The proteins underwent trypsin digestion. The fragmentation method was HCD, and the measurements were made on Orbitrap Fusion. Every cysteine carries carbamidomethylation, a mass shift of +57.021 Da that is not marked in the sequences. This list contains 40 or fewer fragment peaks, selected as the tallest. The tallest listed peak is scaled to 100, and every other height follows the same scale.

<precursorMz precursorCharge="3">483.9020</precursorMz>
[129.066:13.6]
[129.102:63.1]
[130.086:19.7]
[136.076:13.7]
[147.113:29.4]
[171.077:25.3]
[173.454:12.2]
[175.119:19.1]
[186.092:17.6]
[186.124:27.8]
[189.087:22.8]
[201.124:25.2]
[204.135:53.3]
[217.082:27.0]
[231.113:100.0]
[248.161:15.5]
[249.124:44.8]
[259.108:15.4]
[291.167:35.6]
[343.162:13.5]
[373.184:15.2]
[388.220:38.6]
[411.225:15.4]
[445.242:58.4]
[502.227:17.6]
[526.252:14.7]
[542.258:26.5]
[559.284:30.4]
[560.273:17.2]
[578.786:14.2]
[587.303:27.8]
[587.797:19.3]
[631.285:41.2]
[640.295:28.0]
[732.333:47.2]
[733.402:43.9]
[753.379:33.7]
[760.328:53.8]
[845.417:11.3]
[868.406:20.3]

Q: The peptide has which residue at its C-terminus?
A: Lysine, i.e. K.

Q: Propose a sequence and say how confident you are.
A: EFTDREINGPSGK
Estimated confidence: secure, 99%

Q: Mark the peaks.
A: y1+ = 147.113, y2+ = 204.135, y3+ = 291.167, y4+ = 388.220, y5+ = 445.242, y6+ = 559.284, y11++ = 587.303, y1-H2O+ = 129.102, y1-NH3+ = 130.086, y2-H2O+ = 186.124, y6-NH3+ = 542.258, y11-NH3++ = 578.786, b2-H2O+ = 259.108, b5-H2O+ = 631.285, b6-H2O+ = 760.328, a2+ = 249.124, internal-TD-CO = 189.087, internal-TD = 217.082, internal-TDR = 373.184, internal-TDRE = 502.227

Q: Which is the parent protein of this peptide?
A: Autotransporter beta-domain protein (HMPREF0397_1159, D5RD74), residues 394 to 406.

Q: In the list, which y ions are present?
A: y1, y2, y3, y4, y5, y6 and y11.